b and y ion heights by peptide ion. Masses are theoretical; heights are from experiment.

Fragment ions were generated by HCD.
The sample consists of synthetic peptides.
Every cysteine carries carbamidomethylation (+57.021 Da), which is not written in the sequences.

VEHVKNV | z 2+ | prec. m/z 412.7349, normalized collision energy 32
118.086 200 y1
229.118 250 b2
232.129 210 y2
298.679 549 y5++
354.195 260 b6++
360.224 549 y3
363.201 300 y6++
366.177 999 b3
459.293 250 y4
465.246 300 b4
593.341 90 b5
596.352 370 y5
707.383 100 b6
725.394 290 y6

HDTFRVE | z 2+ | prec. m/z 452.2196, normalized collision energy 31
148.060 40 y1
247.129 30 y2
253.093 360 b2
329.159 140 b5++
354.141 30 b3
378.693 20 b6++
403.230 30 y3
501.209 20 b4
550.298 80 y4
651.346 619 y5
766.373 999 y6

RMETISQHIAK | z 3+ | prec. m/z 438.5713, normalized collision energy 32
147.113 200 y1
218.150 170 y2
234.650 70 y4++
259.623 30 b4++
288.149 130 b2
331.234 130 y3
342.195 90 y6++
359.681 30 b6++
417.191 480 b3
468.293 260 y4
492.240 210 b8++
518.239 999 b4
548.782 40 b9++
596.352 60 y5
631.323 190 b5
683.383 390 y6
718.355 70 b6
796.468 30 y7
846.414 210 b7
983.473 20 b8

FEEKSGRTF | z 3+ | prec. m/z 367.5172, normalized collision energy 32
166.086 50 y1
267.134 40 y2
277.118 30 b2
348.195 70 y6++
423.235 20 y3
468.233 190 b8++
477.238 30 y8++
480.257 310 y4
567.289 999 y5
695.383 220 y6
824.426 20 y7

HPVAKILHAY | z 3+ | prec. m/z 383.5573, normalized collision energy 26
182.081 819 y1
235.119 430 b2
253.118 410 y2
267.163 40 b5++
308.676 260 y5++
323.705 200 b6++
334.187 190 b3
372.724 60 y6++
380.247 310 b7++
390.177 370 y3
405.224 420 b4
448.777 739 b8++
457.777 90 y8++
484.295 490 b9++
503.261 629 y4
506.303 999 y9++
533.319 200 b5
616.345 420 y5
744.440 110 y6
759.488 280 b7
815.477 300 y7

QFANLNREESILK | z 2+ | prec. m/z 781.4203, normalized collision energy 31
147.113 819 y1
260.197 999 y2
276.134 260 b2
347.171 140 b3
373.281 100 y3
460.313 280 y4
461.214 30 b4
551.767 80 b9++
589.356 100 y5
595.283 500 b10++
643.857 160 y11++
651.826 80 b11++
708.367 120 b12++
717.391 210 y12++
718.398 40 y6
844.442 30 b7
874.499 30 y7
973.485 100 b8
988.542 140 y8
1101.626 120 y9
1102.528 300 b9
1189.560 460 b10
1215.669 250 y10
1286.706 519 y11
1302.644 739 b11
1415.728 490 b12
1433.775 100 y12

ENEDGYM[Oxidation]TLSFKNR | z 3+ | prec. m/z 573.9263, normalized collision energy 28
175.119 30 y1
244.093 130 b2
282.666 30 y4++
289.162 80 y2
326.182 220 y5++
373.135 20 b3
382.724 70 y6++
417.257 60 y3
433.248 260 y7++
506.766 609 y8++
564.325 80 y4
588.298 280 y9++
616.808 999 y10++
651.357 280 y5
674.322 729 y11++
738.843 370 y12++
764.441 70 y6
795.865 50 y13++
865.489 100 y7
1012.524 30 y8

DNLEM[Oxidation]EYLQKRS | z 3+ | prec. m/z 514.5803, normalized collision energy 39
106.050 50 y1
230.077 949 b2
259.656 20 y4++
262.151 360 y2
316.198 90 y5++
343.161 60 b3
390.246 539 y3
397.730 270 y6++
462.251 130 y7++
518.305 999 y4
535.769 350 y8++
600.290 130 y9++
631.389 939 y5
656.832 40 y10++
794.452 629 y6
923.495 410 y7
1070.530 50 y8

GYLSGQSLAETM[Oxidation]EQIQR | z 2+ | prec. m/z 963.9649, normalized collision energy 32
175.119 214 y1
221.092 550 b2
303.178 265 y2
334.176 316 b3
416.262 224 y3
421.208 214 b4
478.230 41 b5
544.320 235 y4
561.266 31 y9++
606.288 31 b6
673.363 204 y5
693.320 51 b7
820.398 153 y6
921.446 438 y7
1050.488 652 y8
1121.526 999 y9
1234.610 428 y10
1321.642 622 y11
1449.700 92 y12
1506.722 184 y13
1593.754 184 y14